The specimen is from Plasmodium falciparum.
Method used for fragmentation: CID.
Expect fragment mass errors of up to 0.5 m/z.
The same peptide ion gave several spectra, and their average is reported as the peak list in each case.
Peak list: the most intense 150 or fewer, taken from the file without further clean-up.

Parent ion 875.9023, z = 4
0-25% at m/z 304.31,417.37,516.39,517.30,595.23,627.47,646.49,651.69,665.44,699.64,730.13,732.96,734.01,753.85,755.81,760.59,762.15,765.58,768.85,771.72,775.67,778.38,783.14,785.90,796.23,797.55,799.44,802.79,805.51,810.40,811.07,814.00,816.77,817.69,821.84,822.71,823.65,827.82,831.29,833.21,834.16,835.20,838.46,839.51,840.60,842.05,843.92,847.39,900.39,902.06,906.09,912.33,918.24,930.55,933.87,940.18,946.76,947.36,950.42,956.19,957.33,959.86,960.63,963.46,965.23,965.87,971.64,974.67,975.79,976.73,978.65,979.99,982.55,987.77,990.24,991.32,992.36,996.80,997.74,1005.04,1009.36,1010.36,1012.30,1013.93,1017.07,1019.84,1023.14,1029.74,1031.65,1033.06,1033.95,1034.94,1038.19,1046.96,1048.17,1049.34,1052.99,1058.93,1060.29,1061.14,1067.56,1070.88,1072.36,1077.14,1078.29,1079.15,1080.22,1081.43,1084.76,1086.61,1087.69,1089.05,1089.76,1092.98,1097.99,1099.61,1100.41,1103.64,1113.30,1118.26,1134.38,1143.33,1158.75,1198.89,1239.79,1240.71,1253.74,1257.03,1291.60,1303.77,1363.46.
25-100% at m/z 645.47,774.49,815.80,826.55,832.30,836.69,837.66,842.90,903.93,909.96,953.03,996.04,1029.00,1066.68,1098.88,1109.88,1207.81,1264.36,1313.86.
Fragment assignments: y2 +ER 304.31; y3 +I 417.37; y4 +V 516.39; y5 +E 645.47; y6 +E 774.49; y8 +VT 974.67; y9 +L 1087.69; b7 847.39; b18^2 1013.93; b20^2 +EE 1143.33; b21^2 +E 1207.81; b22^2 +L 1264.36; b23^2 +V 1313.86; b26^3 +TEE 996.04; b27^3 +V 1029.00; b28^3 +I 1066.68; b29^3 +E 1109.88; b18-98^2 965.23; b19-98^2 1029.74; b21-98^2 1158.75; y4 isotope 517.30; y5 isotope 646.49; y6 isotope 775.67
Ranked matches:
#1 KTMDEEIGDQGS[Phospho]VAEKVEEEELVTEEVIER	80%
#2 KT[Phospho]MDEEIGDQGSVAEKVEEEELVTEEVIER	20%
The peaks do not settle the modification site.